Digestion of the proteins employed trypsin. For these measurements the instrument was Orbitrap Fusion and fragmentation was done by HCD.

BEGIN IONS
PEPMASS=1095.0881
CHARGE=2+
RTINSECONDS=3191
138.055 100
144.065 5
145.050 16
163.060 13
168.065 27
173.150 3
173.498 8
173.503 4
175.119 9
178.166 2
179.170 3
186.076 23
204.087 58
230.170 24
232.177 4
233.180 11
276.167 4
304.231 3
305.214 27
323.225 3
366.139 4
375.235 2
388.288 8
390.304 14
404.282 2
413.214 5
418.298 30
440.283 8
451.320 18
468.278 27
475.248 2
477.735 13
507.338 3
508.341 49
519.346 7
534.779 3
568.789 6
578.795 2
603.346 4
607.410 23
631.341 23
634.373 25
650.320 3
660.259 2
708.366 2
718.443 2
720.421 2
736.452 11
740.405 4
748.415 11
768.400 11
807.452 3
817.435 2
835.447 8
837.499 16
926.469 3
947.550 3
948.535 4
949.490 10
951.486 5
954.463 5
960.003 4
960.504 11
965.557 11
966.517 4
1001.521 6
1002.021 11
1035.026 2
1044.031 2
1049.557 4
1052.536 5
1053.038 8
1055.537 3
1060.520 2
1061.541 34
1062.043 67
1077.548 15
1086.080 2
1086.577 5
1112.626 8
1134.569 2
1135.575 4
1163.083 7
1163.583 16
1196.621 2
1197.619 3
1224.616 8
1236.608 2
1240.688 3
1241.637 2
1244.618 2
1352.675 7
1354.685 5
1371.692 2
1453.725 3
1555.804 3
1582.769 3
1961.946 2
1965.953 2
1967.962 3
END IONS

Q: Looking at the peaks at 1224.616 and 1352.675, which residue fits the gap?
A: The gap comes to 128.059. The residue that fits is glutamine (Q), residue mass 128.059.

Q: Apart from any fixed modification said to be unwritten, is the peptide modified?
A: Reportable modification: yes; a TMTpro tag on the N-terminus and a TMTpro tag on K14.

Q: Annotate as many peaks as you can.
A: intact tag = 305.214 | a1 = 390.304 | b1 = 418.298 | y1 = 451.320 | y2 = 508.341 | b2 = 519.346 | y3 = 607.410 | b3 = 634.373 | y4-H2O = 718.443 | a4 = 720.421 | y4 = 736.452 | b4 = 748.415 | a5 = 807.452 | b5-H2O = 817.435 | b5 = 835.447 | y5 = 837.499 | y6-H2O = 947.550 | y6-NH3 = 948.535 | b6 = 949.490 | y6 = 965.557 | a7 = 1049.557 | b7-NH3 = 1060.520 | b7 = 1077.548 | precursor-H2O^2+ = 1086.080 | precursor-NH3^2+ = 1086.577 | y7 = 1112.626 | a8 = 1196.621 | a8 iso1 = 1197.619 | b8 = 1224.616 | y8 = 1240.688 | b9 = 1352.675 | b10 = 1453.725 | y11 = 1555.804 | b11 = 1582.769

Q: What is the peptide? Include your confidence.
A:
- [TMTpro]-LTDNSNQFQTEVGK[TMTpro] (confidence 0.99)

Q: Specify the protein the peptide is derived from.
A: Integrin beta (Itgb2, A0A9K3Y824), residues 210 to 223.

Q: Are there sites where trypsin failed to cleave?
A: The peptide contains none.

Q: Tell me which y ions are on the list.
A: y1, y2, y3, y4, y5, y6, y7, y8 and y11.

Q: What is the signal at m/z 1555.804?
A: Ion y11 is the peak at m/z 1555.804: the last 11 residues (NSNQFQTEVGK), charge 1+.